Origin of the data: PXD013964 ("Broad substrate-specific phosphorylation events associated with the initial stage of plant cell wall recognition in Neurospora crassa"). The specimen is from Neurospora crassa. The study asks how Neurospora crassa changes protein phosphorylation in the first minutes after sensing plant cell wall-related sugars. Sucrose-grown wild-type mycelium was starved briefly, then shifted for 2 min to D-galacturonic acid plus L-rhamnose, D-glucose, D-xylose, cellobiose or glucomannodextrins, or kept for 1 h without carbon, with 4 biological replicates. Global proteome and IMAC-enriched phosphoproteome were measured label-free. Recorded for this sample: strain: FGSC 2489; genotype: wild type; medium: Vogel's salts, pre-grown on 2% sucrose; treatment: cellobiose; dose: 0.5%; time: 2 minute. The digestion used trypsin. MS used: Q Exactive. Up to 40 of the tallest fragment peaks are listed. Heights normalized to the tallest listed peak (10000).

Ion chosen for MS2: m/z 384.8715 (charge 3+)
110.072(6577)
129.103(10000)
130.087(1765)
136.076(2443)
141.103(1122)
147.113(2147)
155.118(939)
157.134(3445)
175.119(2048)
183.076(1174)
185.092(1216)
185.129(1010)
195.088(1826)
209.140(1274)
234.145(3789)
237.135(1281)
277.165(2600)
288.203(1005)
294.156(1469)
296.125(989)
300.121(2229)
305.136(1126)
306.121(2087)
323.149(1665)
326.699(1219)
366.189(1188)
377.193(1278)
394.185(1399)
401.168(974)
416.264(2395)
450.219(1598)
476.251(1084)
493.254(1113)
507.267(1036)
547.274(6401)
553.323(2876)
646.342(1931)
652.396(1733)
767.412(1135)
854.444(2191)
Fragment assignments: y1 +K at 147.11, y2 +S at 234.15, y4 +SE at 450.22, y5 +P at 547.27, y6 +V at 646.34, b2 +LA at 185.13, b5 +QGH at 507.27, y1-H2O at 129.10, y1-NH3 at 130.09, a2 at 157.13, internal GHV at 294.16, internal QGH at 323.15, internal AQGH at 394.19, internal PSES at 401.17, imm. H at 110.07
Proposed sequence: LAQGHVPSESK (0.99)
Mods: none
Chemical formula: C49H81N15O17
Mass error: -0.7 ppm
Explained intensity: 53%
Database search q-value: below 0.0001
Observed mass: 1151.593 Da